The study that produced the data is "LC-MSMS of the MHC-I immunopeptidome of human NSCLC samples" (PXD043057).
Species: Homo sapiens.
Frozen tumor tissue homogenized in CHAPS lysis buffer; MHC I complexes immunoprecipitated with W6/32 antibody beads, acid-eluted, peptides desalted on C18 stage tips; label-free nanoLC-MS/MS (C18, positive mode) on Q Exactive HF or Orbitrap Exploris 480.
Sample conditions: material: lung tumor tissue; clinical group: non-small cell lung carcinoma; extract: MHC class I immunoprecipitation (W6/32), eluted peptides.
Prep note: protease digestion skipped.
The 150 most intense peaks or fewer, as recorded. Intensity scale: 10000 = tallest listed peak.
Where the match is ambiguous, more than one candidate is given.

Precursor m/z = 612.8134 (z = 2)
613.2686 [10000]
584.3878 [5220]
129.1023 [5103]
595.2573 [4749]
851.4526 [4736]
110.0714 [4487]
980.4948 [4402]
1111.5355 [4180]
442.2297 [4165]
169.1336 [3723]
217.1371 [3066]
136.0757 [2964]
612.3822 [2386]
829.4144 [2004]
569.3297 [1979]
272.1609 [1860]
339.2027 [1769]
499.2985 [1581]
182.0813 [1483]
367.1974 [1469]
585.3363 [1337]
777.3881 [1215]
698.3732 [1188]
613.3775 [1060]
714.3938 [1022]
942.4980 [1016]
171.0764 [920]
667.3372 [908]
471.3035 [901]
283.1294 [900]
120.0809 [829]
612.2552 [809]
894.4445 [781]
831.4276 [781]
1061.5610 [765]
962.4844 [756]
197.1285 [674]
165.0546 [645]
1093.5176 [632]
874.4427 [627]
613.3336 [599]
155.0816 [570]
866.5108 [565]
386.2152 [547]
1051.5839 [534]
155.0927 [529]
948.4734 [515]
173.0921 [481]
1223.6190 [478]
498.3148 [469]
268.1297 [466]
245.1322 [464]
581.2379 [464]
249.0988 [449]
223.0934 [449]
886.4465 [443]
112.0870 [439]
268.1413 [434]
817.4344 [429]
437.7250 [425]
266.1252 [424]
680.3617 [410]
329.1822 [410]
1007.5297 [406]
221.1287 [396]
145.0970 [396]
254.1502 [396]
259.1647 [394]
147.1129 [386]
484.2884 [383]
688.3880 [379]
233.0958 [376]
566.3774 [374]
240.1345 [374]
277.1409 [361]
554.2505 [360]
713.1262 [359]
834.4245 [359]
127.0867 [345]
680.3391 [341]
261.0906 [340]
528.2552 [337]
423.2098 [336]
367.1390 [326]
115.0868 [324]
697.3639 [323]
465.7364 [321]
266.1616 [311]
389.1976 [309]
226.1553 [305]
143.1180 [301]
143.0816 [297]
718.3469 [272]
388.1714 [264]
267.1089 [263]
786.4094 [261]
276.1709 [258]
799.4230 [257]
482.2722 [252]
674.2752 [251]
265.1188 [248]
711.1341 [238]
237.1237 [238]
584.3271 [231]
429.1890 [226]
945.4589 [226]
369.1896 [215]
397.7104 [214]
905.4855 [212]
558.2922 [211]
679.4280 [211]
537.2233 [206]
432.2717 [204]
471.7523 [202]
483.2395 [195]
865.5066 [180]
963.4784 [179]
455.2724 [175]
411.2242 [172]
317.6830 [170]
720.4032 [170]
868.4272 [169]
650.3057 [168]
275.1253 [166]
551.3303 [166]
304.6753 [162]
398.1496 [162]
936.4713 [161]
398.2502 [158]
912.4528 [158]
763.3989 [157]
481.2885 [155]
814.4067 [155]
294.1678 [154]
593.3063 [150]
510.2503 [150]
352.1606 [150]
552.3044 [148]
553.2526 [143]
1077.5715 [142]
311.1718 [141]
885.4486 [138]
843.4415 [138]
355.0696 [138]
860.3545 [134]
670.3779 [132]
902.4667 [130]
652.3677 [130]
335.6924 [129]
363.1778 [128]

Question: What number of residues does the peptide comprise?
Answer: A total of 9 residues.

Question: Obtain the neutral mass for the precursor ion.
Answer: The expression (m/z − 1.00728) × 2 evaluates to 1223.612 Da.

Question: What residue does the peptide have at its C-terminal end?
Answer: Tyrosine, i.e. Y.

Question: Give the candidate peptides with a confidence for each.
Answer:
#1 IMEHRFKTY, confident

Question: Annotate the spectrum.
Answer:
imm H	110.0714
imm R-NH3	112.0870
imm F	120.0809
imm Y	136.0757
y1	182.0813
a2	217.1371
b2	245.1322
y2-H2O	265.1188
y2	283.1294
int MEH	398.1496
y3	411.2242
int EHR	423.2098
int RFK	432.2717
b7 2+	471.7523
int MEHR	554.2505
y4	558.2922
int HRFK	569.3297
b5-NH3	650.3057
b5	667.3372
y5-NH3	697.3639
y5	714.3938
a6	786.4094
b6	814.4067
y6-NH3	834.4245
y6	851.4526
b7	942.4980
y7-H2O	962.4844
y7	980.4948
y8-H2O	1093.5176
y8	1111.5355

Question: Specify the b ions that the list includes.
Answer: b2, b5, b6 and b7.

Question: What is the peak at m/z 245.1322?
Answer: Ion: b2. m/z: 245.1322. Corresponds to the first 2 residues (IM), charge 1+.